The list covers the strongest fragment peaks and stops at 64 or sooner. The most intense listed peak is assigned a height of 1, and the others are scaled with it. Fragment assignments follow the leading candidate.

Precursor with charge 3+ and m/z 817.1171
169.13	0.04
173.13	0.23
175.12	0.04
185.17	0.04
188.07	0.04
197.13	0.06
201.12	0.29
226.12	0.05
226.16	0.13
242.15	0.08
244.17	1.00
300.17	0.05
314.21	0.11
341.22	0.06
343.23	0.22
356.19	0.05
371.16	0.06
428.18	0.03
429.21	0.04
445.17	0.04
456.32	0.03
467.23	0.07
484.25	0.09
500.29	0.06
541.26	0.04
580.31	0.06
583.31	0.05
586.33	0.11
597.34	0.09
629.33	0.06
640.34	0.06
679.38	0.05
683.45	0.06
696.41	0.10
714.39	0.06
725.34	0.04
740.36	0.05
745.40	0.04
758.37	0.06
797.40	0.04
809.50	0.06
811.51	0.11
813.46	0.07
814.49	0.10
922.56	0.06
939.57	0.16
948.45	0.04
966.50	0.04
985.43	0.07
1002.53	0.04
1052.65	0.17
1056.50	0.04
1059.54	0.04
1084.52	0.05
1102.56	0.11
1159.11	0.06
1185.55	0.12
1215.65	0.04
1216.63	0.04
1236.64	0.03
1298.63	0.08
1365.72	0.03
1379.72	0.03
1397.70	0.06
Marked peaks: y2 = 244.17, b2 = 201.12, a2 = 173.13, y3 = 343.23, y9 = 1052.65, y8 = 939.57, y2-H2O = 226.16, b11 = 1185.55, b3 = 314.21, y7 = 811.51, int. IQQN = 484.25, b12 = 1298.63, int. IQ = 242.15, int. VIQ = 341.22, b6 = 758.37, b5 = 629.33, b4 = 500.29, int. VP = 197.13, y6 = 683.45, b13 = 1397.70, int. IW = 300.17, int. QNL = 356.19, int. PSGELV = 583.31, b6-H2O = 740.36, b10 = 1056.50, int. VP-CO = 169.13, int. IWE = 429.21, y4 = 456.32
Top hit: TVIWEEGPSGELVIQQNLLVPK (99%)
PTMs: none; Formula: C112H181N27O34; Calculated monoisotopic mass: 2448.3264 Da; Bond coverage: 15 of 21; Measured neutral mass: 2448.329 Da; Stretches of unproven order: T1-V2, G7-G10, N17-L18, P21-K22

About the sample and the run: Species of origin: Mus musculus. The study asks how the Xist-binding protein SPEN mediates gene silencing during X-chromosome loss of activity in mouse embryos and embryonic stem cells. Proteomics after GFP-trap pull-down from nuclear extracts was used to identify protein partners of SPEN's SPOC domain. Sample conditions: material: nuclear extract; extract: GFP-trap immunoprecipitate. Peptides were generated by digestion with trypsin. Recorded with HCD fragmentation (instrument: Q Exactive HF-X).